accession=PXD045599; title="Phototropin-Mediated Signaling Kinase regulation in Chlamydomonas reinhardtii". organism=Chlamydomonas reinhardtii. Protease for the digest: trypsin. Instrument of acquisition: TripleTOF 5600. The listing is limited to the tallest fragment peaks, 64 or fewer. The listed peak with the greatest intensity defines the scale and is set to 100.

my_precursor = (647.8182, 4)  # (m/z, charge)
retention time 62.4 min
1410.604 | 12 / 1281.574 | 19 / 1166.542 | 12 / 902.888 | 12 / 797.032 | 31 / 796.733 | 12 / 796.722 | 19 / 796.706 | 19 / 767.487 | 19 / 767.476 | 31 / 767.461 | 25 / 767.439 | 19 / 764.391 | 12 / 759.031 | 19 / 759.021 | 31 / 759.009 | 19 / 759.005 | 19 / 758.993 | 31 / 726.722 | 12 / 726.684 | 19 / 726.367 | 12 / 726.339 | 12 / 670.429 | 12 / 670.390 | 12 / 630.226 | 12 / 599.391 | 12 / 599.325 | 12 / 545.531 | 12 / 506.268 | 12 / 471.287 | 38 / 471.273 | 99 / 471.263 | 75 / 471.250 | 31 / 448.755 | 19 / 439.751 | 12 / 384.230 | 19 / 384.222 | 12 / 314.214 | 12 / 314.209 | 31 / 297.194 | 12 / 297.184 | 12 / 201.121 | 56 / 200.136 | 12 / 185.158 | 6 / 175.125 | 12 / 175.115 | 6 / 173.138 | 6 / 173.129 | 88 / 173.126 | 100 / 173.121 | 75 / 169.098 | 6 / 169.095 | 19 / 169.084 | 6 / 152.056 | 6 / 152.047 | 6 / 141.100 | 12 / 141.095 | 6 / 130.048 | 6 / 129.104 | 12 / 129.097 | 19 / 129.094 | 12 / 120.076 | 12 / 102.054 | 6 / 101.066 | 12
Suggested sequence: TVLPANWRDS(ph)LDEDEPAKPAAGR
Certainty: high
Theoretical neutral mass: 2587.2068 Da
Precursor error: +14.2 ppm
Intensity explained: 31%
Backbone bonds with an ion: 8 of 22
Neutral mass: 2587.244 Da
Order not shown by the fragments: T1-V2, P4-E13, A17-K18, P19-G22
Annotated peaks: imm E = 102.054 | a2 = 173.129 | y1 = 175.115 | b2 = 201.121 | internal PAK = 297.194 | b3 = 314.209 | y8^2+ = 384.230 | y9-18^2+ = 439.751 | y9^2+ = 448.755 | y5 = 471.263 | y10^2+ = 506.268 | y7 = 670.390 | y20^3+ = 759.009 | y8 = 767.461 | y21^3+ = 796.706 | b15-17^2+ = 902.888